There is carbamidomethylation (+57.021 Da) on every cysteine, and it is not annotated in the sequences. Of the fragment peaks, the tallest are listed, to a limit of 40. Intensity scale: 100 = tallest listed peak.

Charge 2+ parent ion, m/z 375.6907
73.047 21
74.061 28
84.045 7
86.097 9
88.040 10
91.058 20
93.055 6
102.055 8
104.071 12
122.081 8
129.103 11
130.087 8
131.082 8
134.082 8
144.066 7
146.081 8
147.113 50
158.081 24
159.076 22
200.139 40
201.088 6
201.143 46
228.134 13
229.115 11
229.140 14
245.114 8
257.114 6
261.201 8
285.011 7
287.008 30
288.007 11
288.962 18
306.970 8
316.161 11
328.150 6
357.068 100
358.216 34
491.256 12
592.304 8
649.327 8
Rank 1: TGTTQSR
ID confidence: highly likely
Mods: none
Calculated mass: 749.3668 Da
Precursor error: +0.1 ppm
Cleavages seen: 3 of 6
Protein's organism: Homo sapiens
Observed mass: 749.367 Da
Fragment annotation: {"y4": 491.256, "y5": 592.304, "y6": 649.327, "b2": 159.076, "y6-H2O 2+": 316.161, "a1": 74.061, "a2": 131.082, "Imm-Q-NH3": 84.045}

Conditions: In terms of species, the sample is from Homo sapiens. Cleaved with trypsin. Note that the data were acquired on Q Exactive HF with HCD fragmentation.